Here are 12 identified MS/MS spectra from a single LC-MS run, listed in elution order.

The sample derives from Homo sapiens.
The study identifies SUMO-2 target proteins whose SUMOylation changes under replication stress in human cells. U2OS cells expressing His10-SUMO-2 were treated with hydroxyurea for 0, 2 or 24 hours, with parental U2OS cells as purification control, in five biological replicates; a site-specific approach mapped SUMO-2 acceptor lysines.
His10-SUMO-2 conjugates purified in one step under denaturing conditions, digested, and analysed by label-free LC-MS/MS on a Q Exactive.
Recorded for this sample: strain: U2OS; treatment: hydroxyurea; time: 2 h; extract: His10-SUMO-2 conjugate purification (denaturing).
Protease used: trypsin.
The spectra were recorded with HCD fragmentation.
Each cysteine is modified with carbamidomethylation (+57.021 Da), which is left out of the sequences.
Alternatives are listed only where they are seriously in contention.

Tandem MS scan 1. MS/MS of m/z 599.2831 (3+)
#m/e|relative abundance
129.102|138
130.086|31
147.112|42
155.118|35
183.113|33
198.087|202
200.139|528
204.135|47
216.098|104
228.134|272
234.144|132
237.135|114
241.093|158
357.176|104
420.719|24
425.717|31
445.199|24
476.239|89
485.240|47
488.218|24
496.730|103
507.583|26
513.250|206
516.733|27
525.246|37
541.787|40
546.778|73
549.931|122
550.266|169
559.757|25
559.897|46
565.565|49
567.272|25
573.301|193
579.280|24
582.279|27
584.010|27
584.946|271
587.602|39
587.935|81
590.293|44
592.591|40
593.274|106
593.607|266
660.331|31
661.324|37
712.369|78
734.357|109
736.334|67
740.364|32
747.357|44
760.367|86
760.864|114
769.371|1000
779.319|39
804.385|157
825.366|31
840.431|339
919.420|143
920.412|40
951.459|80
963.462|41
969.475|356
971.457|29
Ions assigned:
ion	m/z
y1 +K	147.112
y2 +G	204.135
y5 +GNT	476.239
y6 +P	573.301
y7 +S	660.331
y8 +S	747.357
y9 +G	804.385
y10 +D	919.420
y15^2	769.371
y15^3	513.250
b6	740.364
b8^2 +HD	496.730
b9^2 +G	525.246
b16^2	825.366
y1-H2O	129.102
y1-NH3	130.086
y15-H2O^2	760.367
y15-NH3^2	760.864
b2-H2O	241.093
b8-NH3^2	488.218
b9-NH3^2	516.733
b10-H2O^2	559.757
a6	712.369
prec-H2O^3	593.274
prec-NH3^3	593.607
internal PVREHD	734.357
Proposed sequence: [+43.0058]-SQPVREHDGSSPGNTGK
Confidence: very high
Modifications: carbamylation on the N-terminus
Theoretical neutral mass: 1794.8245 Da
Error: +1.7 ppm
Precursor neutral mass: 1794.827 Da

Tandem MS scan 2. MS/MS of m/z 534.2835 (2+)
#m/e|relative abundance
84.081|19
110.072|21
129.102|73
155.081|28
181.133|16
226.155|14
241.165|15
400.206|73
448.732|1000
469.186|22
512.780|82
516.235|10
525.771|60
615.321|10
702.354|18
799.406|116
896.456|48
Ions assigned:
ion	m/z
y6	615.321
y7 +S	702.354
y8 +P	799.406
y8^2	400.206
y9 +P	896.456
y9^2	448.732
a2	241.165
prec-NH3^2	525.771
K-NH3 immonium	84.081
Proposed sequence: [+43.0058]-KPPSGSQAPR
Confidence: high
Modifications: carbamylation on the N-terminus
Theoretical neutral mass: 1066.5520 Da
Error: +0.5 ppm
Precursor neutral mass: 1066.552 Da

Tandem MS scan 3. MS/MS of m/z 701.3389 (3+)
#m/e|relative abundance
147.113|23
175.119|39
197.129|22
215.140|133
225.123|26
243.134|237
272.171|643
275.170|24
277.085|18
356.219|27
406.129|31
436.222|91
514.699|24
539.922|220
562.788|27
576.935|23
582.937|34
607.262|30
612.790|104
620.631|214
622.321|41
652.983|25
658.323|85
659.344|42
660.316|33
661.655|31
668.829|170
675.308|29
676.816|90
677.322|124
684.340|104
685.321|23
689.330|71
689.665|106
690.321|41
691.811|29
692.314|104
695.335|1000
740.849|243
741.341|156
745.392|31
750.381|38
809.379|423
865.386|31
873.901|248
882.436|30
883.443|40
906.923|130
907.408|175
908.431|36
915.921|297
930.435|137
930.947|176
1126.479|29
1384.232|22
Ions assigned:
ion	m/z
y1 +R	175.119
y2 +P	272.171
y7^2	436.222
y10^2 +SHE	612.790
y11^2 +Q	676.816
y12^2 +Q	740.849
y13^2 +H	809.379
y14^2 +E	873.901
y14^3	582.937
y15^2 +L	930.435
y15^3	620.631
y16^3 +L	658.323
b2 +EL	243.134
b3 +L	356.219
b5 +EH	622.321
b6 +Q	750.381
b15^2	915.921
y14-NH3^2	865.386
b2-H2O	225.123
b15-H2O^2	906.923
b15-NH3^2	907.408
a2	215.140
prec-H2O^3	695.335
y11^2 M+1	677.322
Proposed sequence: ELLEHQQSHEGERQEPR
Confidence: very high
Modifications: none
Theoretical neutral mass: 2100.9937 Da
Error: +0.6 ppm
Precursor neutral mass: 2100.995 Da

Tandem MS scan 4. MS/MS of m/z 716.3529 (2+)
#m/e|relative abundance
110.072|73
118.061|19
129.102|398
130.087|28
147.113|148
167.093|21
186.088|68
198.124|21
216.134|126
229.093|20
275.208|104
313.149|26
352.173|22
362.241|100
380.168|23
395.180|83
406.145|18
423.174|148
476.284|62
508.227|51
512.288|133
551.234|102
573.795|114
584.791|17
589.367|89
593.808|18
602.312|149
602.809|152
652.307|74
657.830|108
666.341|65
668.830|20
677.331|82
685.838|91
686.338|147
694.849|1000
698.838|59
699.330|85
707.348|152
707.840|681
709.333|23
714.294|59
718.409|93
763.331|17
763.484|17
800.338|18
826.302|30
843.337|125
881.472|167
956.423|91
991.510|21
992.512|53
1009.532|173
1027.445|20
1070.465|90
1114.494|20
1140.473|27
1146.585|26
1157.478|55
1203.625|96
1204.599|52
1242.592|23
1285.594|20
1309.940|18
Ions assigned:
ion	m/z
y1 +K	147.113
y2 +K	275.208
y3 +S	362.241
y4 +N	476.284
y5 +L	589.367
y6 +E	718.409
y7 +Y	881.472
y8 +Q	1009.532
y9 +H	1146.585
y9^2	573.795
y10 +G	1203.625
y10^2	602.312
y11^2 +Q	666.341
b2 +[+43.0058]-GQ	229.093
b4 +GH	423.174
b5 +Q	551.234
b6 +Y	714.294
b7 +E	843.337
b8 +L	956.423
b9 +N	1070.465
b11 +SK	1285.594
y1-H2O	129.102
y1-NH3	130.087
y8-H2O	991.510
y8-NH3	992.512
y11-NH3^2	657.830
b4-NH3	406.145
b7-NH3	826.302
b10-NH3	1140.473
a4	395.180
prec-H2O^2	707.348
prec-NH3^2	707.840
internal QG	186.088
internal SK-H2O	198.124
internal SK	216.134
H immonium	110.072
y10^2 M+1	602.809
Proposed sequence: [+43.0058]-GQGHQYELNSKK
Confidence: very high
Modifications: carbamylation on the N-terminus
Theoretical neutral mass: 1430.6902 Da
Error: +0.7 ppm
Precursor neutral mass: 1430.691 Da

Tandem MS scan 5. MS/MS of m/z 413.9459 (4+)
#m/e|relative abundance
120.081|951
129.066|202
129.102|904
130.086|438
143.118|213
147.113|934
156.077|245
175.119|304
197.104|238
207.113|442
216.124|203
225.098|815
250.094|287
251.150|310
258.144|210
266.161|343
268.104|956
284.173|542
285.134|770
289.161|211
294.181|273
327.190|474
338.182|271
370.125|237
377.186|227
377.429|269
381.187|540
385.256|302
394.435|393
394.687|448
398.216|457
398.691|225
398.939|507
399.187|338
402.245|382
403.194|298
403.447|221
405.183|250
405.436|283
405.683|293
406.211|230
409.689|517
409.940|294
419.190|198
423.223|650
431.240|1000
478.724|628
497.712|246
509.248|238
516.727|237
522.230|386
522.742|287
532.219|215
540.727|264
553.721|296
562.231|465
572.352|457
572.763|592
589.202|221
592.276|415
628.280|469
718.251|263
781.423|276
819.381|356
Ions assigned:
ion	m/z
y1 +K	147.113
y2 +H	284.173
y3 +F	431.240
y3^2	216.124
y6 +CEV	819.381
y7^2 +H	478.724
y9^2 +TS	572.763
b2 +[+43.0058]-SH	268.104
b3 +I	381.187
b4 +Q	509.248
b8^2	497.712
b9^2 +E	562.231
y1-H2O	129.102
y1-NH3	130.086
y2-H2O	266.161
y10-NH3^2	628.280
b2-H2O	250.094
b9-NH3^2	553.721
prec-NH3^4	409.689
internal SH-CO	197.104
internal SH	225.098
internal HI	251.150
internal FH	285.134
F immonium	120.081
prec-NH3^4 M+1	409.940
Proposed sequence: [+43.0058]-SHIQTSHCEVFHK
Confidence: very high
Modifications: carbamylation on the N-terminus
Theoretical neutral mass: 1651.7525 Da
Error: +1.2 ppm
Precursor neutral mass: 1651.754 Da

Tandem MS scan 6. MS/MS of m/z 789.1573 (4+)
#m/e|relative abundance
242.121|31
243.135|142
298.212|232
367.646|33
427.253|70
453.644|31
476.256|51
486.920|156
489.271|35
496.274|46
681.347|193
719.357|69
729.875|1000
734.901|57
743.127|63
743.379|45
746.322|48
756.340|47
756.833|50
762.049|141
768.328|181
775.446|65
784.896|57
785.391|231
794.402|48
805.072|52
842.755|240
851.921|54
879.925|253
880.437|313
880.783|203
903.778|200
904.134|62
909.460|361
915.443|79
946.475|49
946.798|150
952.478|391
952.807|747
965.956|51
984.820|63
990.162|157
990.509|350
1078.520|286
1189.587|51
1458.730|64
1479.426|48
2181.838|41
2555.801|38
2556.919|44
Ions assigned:
ion	m/z
y8^2	476.256
y12^2	681.347
y13 +P	1458.730
y13^2	729.875
y13^3	486.920
y16^2 +GDQ	879.925
y17^2 +A	915.443
y18^2 +T	965.956
y20^2 +PQ	1078.520
y20^3	719.357
y21^3 +K	762.049
y23^3 +NQ	842.755
y24^3 +L	880.437
y25^3 +S	909.460
y26^3 +E	952.478
y27^3 +I	990.162
b3 +ALI	298.212
b4 +E	427.253
y14-H2O^2	784.896
y14-NH3^2	785.391
b5-H2O	496.274
internal IE	243.135
y26^3 M+1	952.807
Proposed sequence: ALIESLNQKPQTAGDQPPPTDTTHATHRK picked at isotope +1
Confidence: high
Modifications: none
Theoretical neutral mass: 3151.6010 Da
Precursor neutral mass: 3152.600 Da (M+1 peak)

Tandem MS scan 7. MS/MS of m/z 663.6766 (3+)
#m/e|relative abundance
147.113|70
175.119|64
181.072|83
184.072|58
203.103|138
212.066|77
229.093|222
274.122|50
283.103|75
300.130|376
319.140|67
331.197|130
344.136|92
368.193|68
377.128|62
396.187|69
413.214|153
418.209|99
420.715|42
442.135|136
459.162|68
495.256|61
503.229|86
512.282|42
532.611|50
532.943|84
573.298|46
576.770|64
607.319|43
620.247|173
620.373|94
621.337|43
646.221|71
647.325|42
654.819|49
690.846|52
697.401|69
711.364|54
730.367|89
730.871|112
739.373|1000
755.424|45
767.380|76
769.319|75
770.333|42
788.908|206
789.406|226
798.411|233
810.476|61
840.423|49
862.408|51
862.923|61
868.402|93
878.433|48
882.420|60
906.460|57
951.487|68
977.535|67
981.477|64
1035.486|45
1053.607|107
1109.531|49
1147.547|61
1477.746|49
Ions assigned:
ion	m/z
y1 +K	147.113
y3 +PS	331.197
y6 +GGQ	573.298
y8 +GH	767.380
y10 +VN[+0.9840]	981.477
y11 +Q	1109.531
y14^2 +GTI	690.846
y15 +P	1477.746
y15^2	739.373
y16^2 +V	788.908
b2 +NN	229.093
b3 +A	300.130
b4 +L	413.214
b5 +V	512.282
y15-H2O^2	730.367
b2-NH3	212.066
b3-NH3	283.103
b4-NH3	396.187
b5-NH3	495.256
y15-H2O^2 M+1	730.871
y16^2 M+1	789.406
Proposed sequence: NNALVPGTIQVN[+0.9840]GHGGQPSK
Confidence: very high
Modifications: deamidation on N12
Theoretical neutral mass: 1988.0076 Da
Error: +0.2 ppm
Precursor neutral mass: 1988.008 Da

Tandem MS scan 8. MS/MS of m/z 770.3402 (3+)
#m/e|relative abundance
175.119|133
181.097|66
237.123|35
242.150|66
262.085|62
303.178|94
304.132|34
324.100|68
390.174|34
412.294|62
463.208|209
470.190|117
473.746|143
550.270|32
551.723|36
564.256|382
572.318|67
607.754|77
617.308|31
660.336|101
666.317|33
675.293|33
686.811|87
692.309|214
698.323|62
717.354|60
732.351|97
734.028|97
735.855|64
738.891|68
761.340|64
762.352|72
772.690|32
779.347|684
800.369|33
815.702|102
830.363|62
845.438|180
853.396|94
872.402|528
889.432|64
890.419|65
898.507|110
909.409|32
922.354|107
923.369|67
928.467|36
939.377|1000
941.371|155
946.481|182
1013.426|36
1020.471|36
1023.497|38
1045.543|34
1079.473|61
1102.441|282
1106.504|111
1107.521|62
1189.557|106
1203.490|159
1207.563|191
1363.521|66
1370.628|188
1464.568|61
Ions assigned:
ion	m/z
y1 +R	175.119
y2 +Q	303.178
y3 +C	463.208
y4 +T	564.256
y5 +Q	692.309
y6 +S	779.347
y6^2	390.174
y7 +C	939.377
y7^2	470.190
y8 +Y	1102.441
y8^2	551.723
y9 +T	1203.490
y10 +C	1363.521
y11 +T	1464.568
b4	412.294
b5 +C	572.318
b6 +C	732.351
b7 +I	845.438
b8 +T	946.481
b8^2	473.746
b10 +CT	1207.563
b11 +Y	1370.628
y5-NH3	675.293
y6-H2O	761.340
y7-NH3	922.354
b8-H2O	928.467
b10-H2O	1189.557
internal TC	262.085
internal YC	324.100
Proposed sequence: KLGLCCITCTYCSQTCQR
Confidence: very high
Modifications: only the fixed ones
Theoretical neutral mass: 2307.9891 Da
Error: +4.2 ppm
Precursor neutral mass: 2307.999 Da

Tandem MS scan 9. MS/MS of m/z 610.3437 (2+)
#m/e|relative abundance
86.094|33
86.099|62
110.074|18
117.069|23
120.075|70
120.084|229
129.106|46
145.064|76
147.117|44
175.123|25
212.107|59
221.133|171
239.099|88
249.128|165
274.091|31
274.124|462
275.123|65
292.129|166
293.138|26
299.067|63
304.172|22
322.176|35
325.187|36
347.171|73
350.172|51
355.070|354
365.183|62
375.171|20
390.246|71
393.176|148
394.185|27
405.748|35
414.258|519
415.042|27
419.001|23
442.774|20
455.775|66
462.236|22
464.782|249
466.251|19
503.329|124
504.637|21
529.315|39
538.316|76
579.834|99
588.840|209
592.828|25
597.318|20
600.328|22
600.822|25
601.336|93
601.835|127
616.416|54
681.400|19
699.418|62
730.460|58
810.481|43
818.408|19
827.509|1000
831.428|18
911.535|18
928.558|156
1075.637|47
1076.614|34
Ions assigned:
ion	m/z
y3 +SRK	390.246
y4 +I	503.329
y5 +I	616.416
y6 +N	730.460
y7 +P	827.509
y7^2	414.258
y8 +T	928.558
y8^2	464.782
y9^2 +F	538.316
b2 +[+43.0058]-TF	292.129
b3 +T	393.176
y7-NH3	810.481
y7-NH3^2	405.748
y8-NH3	911.535
y8-H2O^2	455.775
y9-H2O^2	529.315
a3	365.183
prec-H2O^2	601.336
prec-NH3^2	601.835
internal PNI	325.187
internal PNIISR	681.400
Proposed sequence: [+43.0058]-TFTPNIISRK
Confidence: very high
Modifications: carbamylation on the N-terminus
Theoretical neutral mass: 1218.6721 Da
Error: +0.6 ppm
Precursor neutral mass: 1218.673 Da

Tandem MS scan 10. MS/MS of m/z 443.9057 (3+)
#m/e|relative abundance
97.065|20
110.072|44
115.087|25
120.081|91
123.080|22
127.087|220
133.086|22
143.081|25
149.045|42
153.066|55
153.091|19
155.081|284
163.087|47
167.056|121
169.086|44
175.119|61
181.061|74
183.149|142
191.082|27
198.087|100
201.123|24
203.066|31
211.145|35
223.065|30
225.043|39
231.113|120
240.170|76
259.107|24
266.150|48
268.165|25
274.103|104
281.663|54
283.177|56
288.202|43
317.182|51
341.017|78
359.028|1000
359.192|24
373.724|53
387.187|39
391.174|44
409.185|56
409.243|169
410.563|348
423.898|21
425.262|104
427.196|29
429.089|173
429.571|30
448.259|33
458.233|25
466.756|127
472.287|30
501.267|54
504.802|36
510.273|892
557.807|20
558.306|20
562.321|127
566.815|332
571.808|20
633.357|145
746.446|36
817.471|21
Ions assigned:
ion	m/z
y1 +R	175.119
y2 +L	288.202
y3 +H	425.262
y4 +H	562.321
y4^2	281.663
y5 +A	633.357
y5^2	317.182
y6 +L	746.446
y6^2	373.724
y7 +A	817.471
y7^2	409.243
y8^2 +D	466.756
y9^2 +S	510.273
y10^2 +I	566.815
y11^3 +P	410.563
b2 +[+43.0058]-GP	198.087
y9-H2O^2	501.267
y10-H2O^2	557.807
y10-NH3^2	558.306
a3	283.177
internal SDA	274.103
internal ISDA	387.187
H immonium	110.072
Proposed sequence: [+43.0058]-GPISDALAHHLR
Confidence: very high
Modifications: carbamylation on the N-terminus
Theoretical neutral mass: 1328.6949 Da
Error: +0.3 ppm
Precursor neutral mass: 1328.695 Da

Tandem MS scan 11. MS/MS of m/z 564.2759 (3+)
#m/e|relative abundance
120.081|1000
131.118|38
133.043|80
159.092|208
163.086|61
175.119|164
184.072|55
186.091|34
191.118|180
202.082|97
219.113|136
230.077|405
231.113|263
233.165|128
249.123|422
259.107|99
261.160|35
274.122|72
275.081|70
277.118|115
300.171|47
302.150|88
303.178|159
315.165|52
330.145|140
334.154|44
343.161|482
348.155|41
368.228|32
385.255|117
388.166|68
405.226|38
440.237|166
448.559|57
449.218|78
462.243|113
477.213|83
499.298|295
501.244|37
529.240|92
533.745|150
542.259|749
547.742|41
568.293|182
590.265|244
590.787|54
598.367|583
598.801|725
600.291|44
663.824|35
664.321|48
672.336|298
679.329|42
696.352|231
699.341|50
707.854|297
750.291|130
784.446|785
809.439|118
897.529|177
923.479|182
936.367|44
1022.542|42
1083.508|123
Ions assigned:
ion	m/z
y1 +R	175.119
y2 +Q	303.178
y3 +H	440.237
y4 +Q	568.293
y5 +Q	696.352
y6 +L	809.439
y6^2	405.226
y7 +N	923.479
y7^2	462.243
y8 +C	1083.508
y8^2	542.259
y9^2 +L	598.801
y10^2 +F	672.336
y10^3	448.559
y11^2 +A	707.854
b2 +EF	277.118
b3 +A	348.155
y5-NH3	679.329
y8-NH3^2	533.745
y10-NH3^2	663.824
y11-NH3^2	699.341
b2-H2O	259.107
b3-H2O	330.145
b4-H2O	477.213
a2	249.123
internal FA-CO	191.118
internal FA	219.113
internal FL-CO	233.165
internal FL	261.160
internal LC	274.122
internal CN	275.081
internal LCN	388.166
F immonium	120.081
C(cam) immonium	133.043
y10-NH3^2 M+1	664.321
Proposed sequence: EFAFLCNLQQHQR
Confidence: very high
Modifications: only the fixed ones
Theoretical neutral mass: 1689.8046 Da
Error: +0.8 ppm
Precursor neutral mass: 1689.806 Da
Likely also present: NDLWVNPLR, charge 2, m/z 563.80; its peaks: b2 230.077, b3 343.161, y3 385.255, y4 499.298, b4 529.240, y5 598.367, y6 784.446, y7 897.529

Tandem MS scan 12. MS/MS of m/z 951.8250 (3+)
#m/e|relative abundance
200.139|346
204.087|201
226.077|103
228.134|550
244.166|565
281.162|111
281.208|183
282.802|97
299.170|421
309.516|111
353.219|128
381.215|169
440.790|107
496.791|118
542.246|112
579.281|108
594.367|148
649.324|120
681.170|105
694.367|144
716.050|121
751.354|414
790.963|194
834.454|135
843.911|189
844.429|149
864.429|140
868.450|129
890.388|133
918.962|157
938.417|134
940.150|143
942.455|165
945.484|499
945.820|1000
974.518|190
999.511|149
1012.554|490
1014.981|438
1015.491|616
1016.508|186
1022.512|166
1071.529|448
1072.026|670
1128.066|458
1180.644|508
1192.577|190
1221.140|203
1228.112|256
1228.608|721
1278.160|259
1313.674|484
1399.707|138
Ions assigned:
ion	m/z
y2 +PK	244.166
y6	594.367
y11	1022.512
y17^2	843.911
y20^2 +ENV	1014.981
y21^2 +L	1071.529
y22^2 +L	1128.066
y23^2 +E	1192.577
y24^2 +A	1228.112
b2 +QV	228.134
b3 +A	299.170
b3-H2O	281.162
b4-NH3	381.215
b7-NH3	694.367
a2	200.139
prec-H2O^3	945.484
prec-NH3^3	945.820
y20^2 M+1	1015.491
y21^2 M+1	1072.026
y24^2 M+1	1228.608
Proposed sequence: QVAVAELLENVGQVNEHDGGAQPGPVPK picked at isotope +1
Confidence: high
Modifications: none
Theoretical neutral mass: 2851.4464 Da
Precursor neutral mass: 2852.453 Da (M+1 peak)